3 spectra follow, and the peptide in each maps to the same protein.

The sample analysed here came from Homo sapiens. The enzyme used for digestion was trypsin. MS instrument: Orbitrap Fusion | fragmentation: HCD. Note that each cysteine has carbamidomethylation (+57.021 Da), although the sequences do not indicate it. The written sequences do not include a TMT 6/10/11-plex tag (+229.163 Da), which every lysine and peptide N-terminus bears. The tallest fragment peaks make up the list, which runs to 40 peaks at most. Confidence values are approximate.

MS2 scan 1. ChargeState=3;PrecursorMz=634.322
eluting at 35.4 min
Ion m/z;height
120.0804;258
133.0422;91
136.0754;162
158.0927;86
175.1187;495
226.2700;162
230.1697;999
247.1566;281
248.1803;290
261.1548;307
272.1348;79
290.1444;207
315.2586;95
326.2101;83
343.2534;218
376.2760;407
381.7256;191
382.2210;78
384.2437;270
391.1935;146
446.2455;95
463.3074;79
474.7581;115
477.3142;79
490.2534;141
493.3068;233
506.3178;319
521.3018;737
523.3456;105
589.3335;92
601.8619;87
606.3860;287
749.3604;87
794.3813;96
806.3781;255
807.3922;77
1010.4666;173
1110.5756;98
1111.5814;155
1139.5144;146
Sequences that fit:
1) PGHLQEGFGCVVTN[Deamidated]R (0.99)
Interpreted peaks: 230.1697 = whole tag, 521.3018 = b3, 175.1187 = y1, 261.1548 = b3(2+), 384.2437 = b2, 120.0804 = Imm-F, 806.3781 = y7, 493.3068 = a3, 290.1444 = y2, 381.7256 = b5(2+), 1010.4666 = y9, 391.1935 = y3, 1139.5144 = y10, 474.7581 = b7(2+), 446.2455 = b6(2+), 589.3335 = y5, 133.0422 = Imm-C(cam), 749.3604 = y6, 158.0927 = y1-NH3, 272.1348 = y2-H2O

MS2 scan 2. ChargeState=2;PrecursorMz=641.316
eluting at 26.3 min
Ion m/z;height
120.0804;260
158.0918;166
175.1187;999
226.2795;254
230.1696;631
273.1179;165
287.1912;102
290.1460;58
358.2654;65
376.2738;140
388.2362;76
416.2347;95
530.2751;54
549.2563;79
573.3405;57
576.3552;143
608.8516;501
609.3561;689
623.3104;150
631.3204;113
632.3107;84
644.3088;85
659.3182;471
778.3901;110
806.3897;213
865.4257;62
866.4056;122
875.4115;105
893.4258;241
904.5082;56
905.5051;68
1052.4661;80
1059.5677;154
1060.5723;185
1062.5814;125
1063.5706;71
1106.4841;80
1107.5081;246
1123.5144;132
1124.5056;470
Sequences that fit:
1) GEGGEFSVDR (0.99)
Interpreted peaks: 175.1187 = y1, 230.1696 = whole tag, 659.3182 = b5, 120.0804 = Imm-F, 1107.5081 = b9, 893.4258 = b7, 806.3897 = b6, 158.0918 = y1-NH3, 273.1179 = y2-NH3, 623.3104 = y5, 866.4056 = y8, 631.3204 = a5, 778.3901 = a6, 875.4115 = b7-H2O, 287.1912 = b1, 416.2347 = b2, 632.3107 = prec-H2O(2+), 388.2362 = a2, 865.4257 = a7, 290.1460 = y2, 530.2751 = b4

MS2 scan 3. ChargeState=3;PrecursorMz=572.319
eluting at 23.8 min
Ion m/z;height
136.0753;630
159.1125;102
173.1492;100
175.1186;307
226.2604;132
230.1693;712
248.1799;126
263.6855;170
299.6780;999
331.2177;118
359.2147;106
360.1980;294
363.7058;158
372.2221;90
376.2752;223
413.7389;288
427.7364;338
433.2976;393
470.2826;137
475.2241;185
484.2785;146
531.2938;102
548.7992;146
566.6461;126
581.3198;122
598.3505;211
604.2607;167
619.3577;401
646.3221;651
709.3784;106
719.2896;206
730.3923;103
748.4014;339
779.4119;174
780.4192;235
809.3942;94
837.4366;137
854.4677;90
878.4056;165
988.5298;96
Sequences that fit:
1) RPDQQLQ[Deamidated]GEGK (0.99)
Interpreted peaks: 299.6780 = b3(2+), 230.1693 = whole tag, 619.3577 = y4, 433.2976 = y2, 748.4014 = y5, 427.7364 = b5(2+), 376.2752 = y1, 598.3505 = b3, 363.7058 = b4(2+), 484.2785 = b6(2+), 548.7992 = b7(2+), 837.4366 = b5-NH3, 566.6461 = prec-NH3(3+), 581.3198 = b3-NH3, 709.3784 = b4-NH3, 730.3923 = y5-H2O, 854.4677 = b5

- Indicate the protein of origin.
  SERPINE1 mRNA-binding protein 1 (SERBP1, Q8NC51).

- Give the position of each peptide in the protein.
  PGHLQEGFGCVVTNR (2-16), RPDQQLQGEGK (112-122), GEGGEFSVDR (146-155).

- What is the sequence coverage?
  Together they cover 36 out of 408 residues (9%).